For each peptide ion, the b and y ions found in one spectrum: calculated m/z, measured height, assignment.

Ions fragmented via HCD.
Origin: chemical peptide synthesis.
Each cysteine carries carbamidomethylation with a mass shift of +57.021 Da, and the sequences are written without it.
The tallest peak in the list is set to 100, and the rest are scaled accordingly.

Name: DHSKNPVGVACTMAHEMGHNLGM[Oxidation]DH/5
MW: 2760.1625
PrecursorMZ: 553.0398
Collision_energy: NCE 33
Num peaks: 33
156.077 100 y1
253.093 33 b2
271.104 8 y2
291.635 3 b5(2+)
312.163 2 b9(3+)
340.125 4 b3
340.162 15 b6(2+)
389.696 9 b7(2+)
418.206 2 b8(2+)
420.177 3 y7(2+)
431.841 2 y11(3+)
448.688 1 y8(2+)
467.741 2 b9(2+)
468.220 5 b4
475.161 13 y4
503.259 3 b10(2+)
514.208 2 y9(2+)
578.729 2 y10(2+)
582.263 10 b5
586.227 5 y15(3+)
588.245 4 y5
609.906 7 y16(3+)
642.929 1 y17(3+)
647.259 5 y11(2+)
661.936 3 y18(3+)
679.316 2 b6
702.288 5 y6
748.297 4 y13(2+)
798.821 8 y14(2+)
878.837 3 y15(2+)
896.368 1 y8
914.355 6 y16(2+)
1027.408 2 y9

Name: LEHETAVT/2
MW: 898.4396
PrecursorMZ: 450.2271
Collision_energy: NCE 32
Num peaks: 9
110.071 19 imm H
120.066 100 y1
219.134 9 y2
305.645 2 b5(2+)
380.193 22 b3
509.235 18 b4
610.283 27 b5
681.320 75 b6
780.389 12 b7

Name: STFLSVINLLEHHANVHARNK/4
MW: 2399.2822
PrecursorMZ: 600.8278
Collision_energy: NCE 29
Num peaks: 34
147.113 5 y1
189.087 30 b2
261.156 21 y2
313.180 2 y5(2+)
336.155 18 b3
417.257 2 y3
449.239 6 b4
455.254 3 y8(2+)
488.294 3 y4
513.615 2 y13(3+)
523.784 7 y9(2+)
551.629 8 y14(3+)
589.324 39 y15(3+)
592.313 18 y10(2+)
622.347 26 y16(3+)
625.353 6 y5
651.357 100 y17(3+)
656.835 16 y11(2+)
677.872 2 b12(2+)
689.052 52 y18(3+)
713.377 27 y12(2+)
724.421 3 y6
738.075 35 y19(3+)
748.424 3 b7
769.919 19 y13(2+)
826.940 47 y14(2+)
838.464 4 y7
862.467 2 b8
883.482 45 y15(2+)
909.501 3 y8
933.016 8 y16(2+)
976.532 37 y17(2+)
1033.074 3 y18(2+)
1070.574 2 b19(2+)

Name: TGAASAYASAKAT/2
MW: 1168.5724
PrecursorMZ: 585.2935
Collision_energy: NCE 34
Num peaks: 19
120.066 6 y1
159.076 88 b2
191.103 5 y2
230.114 100 b3
301.151 18 b4
319.198 23 y3
356.187 1 y7(2+)
388.183 5 b5
390.235 9 y4
459.220 2 b6
477.267 12 y5
548.304 11 y6
622.283 2 b7
711.367 10 y7
782.404 6 y8
869.436 10 y9
940.473 6 y10
1011.511 2 y11
1068.532 1 y12

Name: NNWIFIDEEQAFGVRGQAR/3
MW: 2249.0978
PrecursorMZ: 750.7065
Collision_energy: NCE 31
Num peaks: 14
175.119 5 y1
229.093 27 b2
415.172 34 b3
431.236 2 y4
528.257 3 b4
545.299 5 y10(2+)
609.821 5 y11(2+)
674.342 19 y12(2+)
731.855 26 y13(2+)
788.409 29 b6
861.932 100 y15(2+)
910.442 2 b15(2+)
918.474 50 y16(2+)
1011.513 16 y17(2+)

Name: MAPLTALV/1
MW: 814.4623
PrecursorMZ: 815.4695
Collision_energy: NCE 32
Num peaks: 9
203.085 19 b2
231.170 23 y2
300.138 57 b3
403.255 11 y4
413.222 21 b4
514.269 34 b5
585.307 59 b6
613.392 100 y6
698.391 24 b7